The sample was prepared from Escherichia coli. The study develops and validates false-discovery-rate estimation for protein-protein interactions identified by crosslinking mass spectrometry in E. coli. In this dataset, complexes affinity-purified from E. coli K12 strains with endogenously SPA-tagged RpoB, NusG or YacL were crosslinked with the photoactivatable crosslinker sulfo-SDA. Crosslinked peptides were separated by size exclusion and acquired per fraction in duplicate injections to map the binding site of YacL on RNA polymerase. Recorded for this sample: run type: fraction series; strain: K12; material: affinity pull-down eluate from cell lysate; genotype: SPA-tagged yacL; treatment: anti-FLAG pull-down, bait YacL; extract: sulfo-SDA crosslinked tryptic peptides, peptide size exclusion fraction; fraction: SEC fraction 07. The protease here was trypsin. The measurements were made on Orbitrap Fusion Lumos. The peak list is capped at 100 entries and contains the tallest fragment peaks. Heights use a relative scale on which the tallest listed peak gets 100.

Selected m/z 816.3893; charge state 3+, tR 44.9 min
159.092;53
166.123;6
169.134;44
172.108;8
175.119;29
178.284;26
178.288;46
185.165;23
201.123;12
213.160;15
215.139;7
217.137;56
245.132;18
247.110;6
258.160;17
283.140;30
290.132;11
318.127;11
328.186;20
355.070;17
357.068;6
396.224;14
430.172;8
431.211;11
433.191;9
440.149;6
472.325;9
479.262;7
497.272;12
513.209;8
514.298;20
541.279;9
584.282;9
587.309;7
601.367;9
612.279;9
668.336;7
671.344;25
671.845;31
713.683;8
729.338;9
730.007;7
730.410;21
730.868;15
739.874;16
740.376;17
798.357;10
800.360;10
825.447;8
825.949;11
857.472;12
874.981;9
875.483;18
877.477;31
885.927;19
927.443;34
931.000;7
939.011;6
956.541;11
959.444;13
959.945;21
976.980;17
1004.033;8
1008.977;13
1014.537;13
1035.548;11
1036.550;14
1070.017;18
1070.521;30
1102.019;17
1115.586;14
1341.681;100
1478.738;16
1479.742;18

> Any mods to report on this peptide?
Yes, it is modified: oxidation on M5.

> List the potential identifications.
IMWVM[Oxidation]YEHPETHFEELALR
Confidence: confident, 99%
Other possibilities: n/a

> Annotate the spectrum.
| m/z | ion |
|---|---|
| 159.092 | imm(W) |
| 175.119 | y1 |
| 217.137 | a2 |
| 245.132 | b2 |
| 430.172 | internal-YEH |
| 431.211 | b3 |
| 433.191 | internal-WVM[Oxidation] |
| 440.149 | internal-M[Oxidation]YE |
| 472.325 | y4 |
| 601.367 | y5 |
| 612.279 | internal-PETHF |
| 671.344 | y11 2+ |
| 671.845 | y11 2+ 13C |
| 730.410 | y6 |
| 730.868 | y12-H2O 2+ |
| 739.874 | y12 2+ |
| 740.376 | y12 2+ 13C |
| 877.477 | y7 |
| 885.927 | y14 2+ |
| 927.443 | y15-CH4SO 2+ |
| 959.444 | y15 2+ |
| 959.945 | y15 2+ 13C |
| 976.980 | y16-CH4SO 2+ |
| 1008.977 | y16 2+ |
| 1014.537 | y8 |
| 1070.017 | y17-CH4SO 2+ |
| 1070.521 | y17-CH4SO 2+ 13C |
| 1102.019 | y17 2+ |
| 1115.586 | y9 |
| 1341.681 | y11 |
| 1478.738 | y12 |
| 1479.742 | y12 13C |